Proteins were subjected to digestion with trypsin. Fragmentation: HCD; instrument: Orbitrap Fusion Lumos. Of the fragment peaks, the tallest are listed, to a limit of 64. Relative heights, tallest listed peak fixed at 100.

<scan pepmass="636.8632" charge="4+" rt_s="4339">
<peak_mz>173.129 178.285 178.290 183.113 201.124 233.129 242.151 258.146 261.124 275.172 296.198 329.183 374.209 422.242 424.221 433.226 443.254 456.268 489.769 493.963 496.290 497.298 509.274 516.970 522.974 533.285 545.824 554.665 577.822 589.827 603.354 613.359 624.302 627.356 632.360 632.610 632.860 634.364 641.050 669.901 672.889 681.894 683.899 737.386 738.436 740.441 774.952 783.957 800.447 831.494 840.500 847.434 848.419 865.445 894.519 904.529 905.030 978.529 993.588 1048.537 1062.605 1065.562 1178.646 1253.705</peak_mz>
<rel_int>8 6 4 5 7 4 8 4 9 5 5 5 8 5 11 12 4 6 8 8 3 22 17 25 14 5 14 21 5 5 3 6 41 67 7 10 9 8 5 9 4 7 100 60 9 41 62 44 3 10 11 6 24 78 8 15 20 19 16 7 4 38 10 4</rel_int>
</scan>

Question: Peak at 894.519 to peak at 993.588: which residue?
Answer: The spacing comes out at 99.069. That corresponds to valine (V), residue mass 99.068.

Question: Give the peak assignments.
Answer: 173.13 (internal LS-CO), 183.11 (internal LS-H2O), 201.12 (internal LS), 233.13 (internal PY-CO), 242.15 (internal IQ), 258.15 (y2-NH3+), 261.12 (internal PY), 275.17 (y2+), 329.18 (internal SIQ), 374.21 (internal PYL), 422.24 (y3+), 424.22 (y7-H2O++), 433.23 (y7++), 456.27 (b12+++), 489.77 (y8++), 493.96 (b13+++), 497.30 (b9++), 509.27 (y4+), 522.97 (b14+++), 533.29 (y9++), 545.82 (b10++), 589.83 (y10++), 603.35 (b16+++), 624.30 (y5+), 627.36 (b11++), 632.36 (prec-H2O++++), 632.61 (prec-NH3++++), 632.86 (prec-NH3++++ isotope), 641.05 (b17+++), 683.90 (b12++), 737.39 (y6+), 740.44 (b13++), 774.95 (b14-H2O++), 783.96 (b14++), 831.49 (b15-H2O++), 840.50 (b15++), 847.43 (y7-H2O+), 848.42 (y7-NH3+), 865.45 (y7+), 894.52 (b8+), 904.53 (b16++), 905.03 (b16++ isotope), 978.53 (y8+), 993.59 (b9+), 1048.54 (y9-NH3+), 1065.56 (y9+), 1178.65 (y10+), 1253.71 (b11+)

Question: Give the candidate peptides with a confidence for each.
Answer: GKRPQVLDVPYLLSIQLDSFQK
Assignment confidence: 99%

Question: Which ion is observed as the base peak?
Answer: m/z 683.899 is due to b12++, that is, the first 12 residues (GKRPQVLDVPYL), charge 2+.